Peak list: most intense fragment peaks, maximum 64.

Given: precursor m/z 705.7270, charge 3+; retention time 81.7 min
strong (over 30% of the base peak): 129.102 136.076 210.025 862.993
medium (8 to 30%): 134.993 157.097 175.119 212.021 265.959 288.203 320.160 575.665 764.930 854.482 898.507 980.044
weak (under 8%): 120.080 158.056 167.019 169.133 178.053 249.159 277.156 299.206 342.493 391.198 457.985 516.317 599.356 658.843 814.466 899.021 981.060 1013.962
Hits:
1) [Carbamyl]-IYAPVGTHETLLAYLVRR	40%
2) something unlisted	60%
Observed mass: 2114.159 Da
Assignments:
862.993 → y15++
136.076 → Imm-Y
129.102 → a1
320.160 → b2
764.930 → y13++
898.507 → y16++
575.665 → y15+++
157.097 → b1
175.119 → y1
980.044 → y17++
854.482 → y15-NH3++
249.159 → internal-YL-CO
814.466 → y14++
391.198 → b3
277.156 → internal-YL

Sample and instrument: The peptides result from digestion with trypsin. MS used: Q Exactive Plus.